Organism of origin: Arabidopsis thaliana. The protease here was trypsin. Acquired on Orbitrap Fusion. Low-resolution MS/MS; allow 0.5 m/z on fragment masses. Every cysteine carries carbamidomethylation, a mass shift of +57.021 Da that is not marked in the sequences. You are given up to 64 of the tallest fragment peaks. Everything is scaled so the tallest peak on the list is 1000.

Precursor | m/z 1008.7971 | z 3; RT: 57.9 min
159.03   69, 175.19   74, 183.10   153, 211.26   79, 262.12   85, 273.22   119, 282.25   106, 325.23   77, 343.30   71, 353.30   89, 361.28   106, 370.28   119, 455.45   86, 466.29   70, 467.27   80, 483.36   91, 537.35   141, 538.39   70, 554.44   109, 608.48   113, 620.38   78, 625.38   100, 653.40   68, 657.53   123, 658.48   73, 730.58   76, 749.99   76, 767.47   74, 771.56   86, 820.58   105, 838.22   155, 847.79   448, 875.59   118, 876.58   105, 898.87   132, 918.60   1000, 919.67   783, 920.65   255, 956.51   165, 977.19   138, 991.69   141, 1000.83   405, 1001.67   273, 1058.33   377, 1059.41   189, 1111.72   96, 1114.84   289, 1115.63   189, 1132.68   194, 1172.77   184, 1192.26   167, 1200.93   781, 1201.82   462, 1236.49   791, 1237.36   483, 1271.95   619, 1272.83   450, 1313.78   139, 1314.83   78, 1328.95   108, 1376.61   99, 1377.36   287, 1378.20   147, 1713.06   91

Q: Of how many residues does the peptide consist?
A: Residue count: 30.

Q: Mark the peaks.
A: {"175.19": "y1 +R", "262.12": "y2 +S", "361.28": "y3 +V", "282.25": "y5 2+ +SD", "620.38": "y6 +G", "767.47": "y7 +F", "1111.72": "y11", "653.40": "y13 2+ +GH", "820.58": "y16 2+ +GYN", "1000.83": "y19 2+ +YPT", "1058.33": "y20 2+ +N", "1114.84": "y21 2+ +I", "1200.93": "y23 2+ +GD", "1236.49": "y24 2+ +A", "1271.95": "y25 2+ +A", "1376.61": "y27 2+ +PI", "956.51": "y28 3+ +N", "159.03": "b2 +SA", "273.22": "b3 +N", "370.28": "b4 +P", "483.36": "b5 +I", "554.44": "b6 +A", "625.38": "b7 +A", "343.30": "y3-H2O", "466.29": "b5-NH3", "537.35": "b6-NH3"}

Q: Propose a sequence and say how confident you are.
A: SANPIAAGDINYPTGYNGHAGSEFGSDVSR
Chance of being right: 99%
Other possibilities: none found

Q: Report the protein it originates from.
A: Protein kinase domain-containing protein (At1g16270, A0A5S9UQU0), residues 75 to 104; number of other genes with the same peptide: 3.

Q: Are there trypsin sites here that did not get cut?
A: None present.